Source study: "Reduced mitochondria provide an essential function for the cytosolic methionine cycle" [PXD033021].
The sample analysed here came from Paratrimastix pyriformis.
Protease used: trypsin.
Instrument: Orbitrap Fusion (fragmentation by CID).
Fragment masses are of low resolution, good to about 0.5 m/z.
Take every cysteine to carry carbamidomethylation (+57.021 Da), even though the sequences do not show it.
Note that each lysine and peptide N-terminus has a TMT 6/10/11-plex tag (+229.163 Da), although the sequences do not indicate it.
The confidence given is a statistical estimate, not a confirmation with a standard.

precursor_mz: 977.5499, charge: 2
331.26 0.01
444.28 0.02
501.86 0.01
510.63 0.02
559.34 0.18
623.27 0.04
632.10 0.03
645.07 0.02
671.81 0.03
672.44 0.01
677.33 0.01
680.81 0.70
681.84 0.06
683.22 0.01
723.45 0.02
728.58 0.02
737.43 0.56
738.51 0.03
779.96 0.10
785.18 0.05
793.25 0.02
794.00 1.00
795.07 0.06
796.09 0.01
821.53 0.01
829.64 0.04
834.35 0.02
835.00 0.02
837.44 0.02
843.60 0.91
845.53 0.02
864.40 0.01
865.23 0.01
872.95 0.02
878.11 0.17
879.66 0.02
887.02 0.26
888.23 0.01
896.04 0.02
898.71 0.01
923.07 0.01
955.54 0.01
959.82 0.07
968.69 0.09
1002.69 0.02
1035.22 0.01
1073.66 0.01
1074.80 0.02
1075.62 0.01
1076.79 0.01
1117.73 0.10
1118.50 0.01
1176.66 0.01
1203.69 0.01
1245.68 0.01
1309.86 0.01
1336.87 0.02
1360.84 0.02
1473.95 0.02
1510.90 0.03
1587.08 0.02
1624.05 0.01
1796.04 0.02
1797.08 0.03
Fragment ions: [(1510.90, "y_11"), (444.28, "b_2 +TI"), (1117.73, "b_6"), (559.34, "b_6^2"), (1360.84, "b_8 +QD"), (680.81, "b_8^2"), (1473.95, "b_9 +L"), (737.43, "b_9^2"), (794.00, "b_10^2 +I"), (843.60, "b_11^2 +V"), (887.02, "b_12^2 +S"), (785.18, "b_10-H2O^2"), (878.11, "b_12-H2O^2"), (968.69, "prec-H2O^2")]
Likeliest peptide: TISNKDQDLIVSY
Match confidence: confident
Lower-ranked matches: -
Mods: only the fixed ones
Formula: C81[13C]8H146N18[15N]2O28
Theoretical neutral mass: 1953.0825 Da
Mass error: +1.4 ppm
Matched intensity: 79%
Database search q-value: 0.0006
Organism: Paratrimastix pyriformis
Peptide ends: one end was not made by the enzyme